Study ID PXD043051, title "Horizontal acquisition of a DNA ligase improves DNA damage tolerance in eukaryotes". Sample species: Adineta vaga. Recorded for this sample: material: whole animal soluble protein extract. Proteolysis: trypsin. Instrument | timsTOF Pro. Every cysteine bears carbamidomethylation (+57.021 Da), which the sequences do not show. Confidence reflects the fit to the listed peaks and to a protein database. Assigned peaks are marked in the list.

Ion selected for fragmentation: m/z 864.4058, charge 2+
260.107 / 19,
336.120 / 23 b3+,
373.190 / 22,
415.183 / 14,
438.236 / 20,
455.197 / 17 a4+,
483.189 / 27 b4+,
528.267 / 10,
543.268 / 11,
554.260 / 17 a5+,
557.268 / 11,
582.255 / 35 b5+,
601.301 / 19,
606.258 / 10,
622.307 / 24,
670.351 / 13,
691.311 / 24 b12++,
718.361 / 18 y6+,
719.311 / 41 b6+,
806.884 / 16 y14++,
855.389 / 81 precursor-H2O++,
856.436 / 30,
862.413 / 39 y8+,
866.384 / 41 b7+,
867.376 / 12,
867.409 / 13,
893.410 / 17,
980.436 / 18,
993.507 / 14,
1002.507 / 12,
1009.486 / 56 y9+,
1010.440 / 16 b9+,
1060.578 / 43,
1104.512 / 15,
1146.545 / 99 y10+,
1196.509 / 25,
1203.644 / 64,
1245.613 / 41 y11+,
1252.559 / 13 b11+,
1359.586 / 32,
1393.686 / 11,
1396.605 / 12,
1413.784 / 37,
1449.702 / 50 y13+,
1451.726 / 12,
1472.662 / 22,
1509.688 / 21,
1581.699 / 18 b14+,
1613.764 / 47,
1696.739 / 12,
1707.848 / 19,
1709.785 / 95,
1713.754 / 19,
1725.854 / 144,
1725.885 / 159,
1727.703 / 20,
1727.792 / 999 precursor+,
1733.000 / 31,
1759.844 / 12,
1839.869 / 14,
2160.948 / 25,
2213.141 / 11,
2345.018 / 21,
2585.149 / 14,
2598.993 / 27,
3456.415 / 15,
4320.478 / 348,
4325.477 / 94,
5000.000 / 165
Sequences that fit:
* DYGFVHFGSIEEAEK (99%)
Elemental formula: C79H110N18O26 | Calculated mass: 1726.7839 Da | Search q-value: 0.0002 | Order not shown by the fragments: G8-S9, I10-E11, A13-E14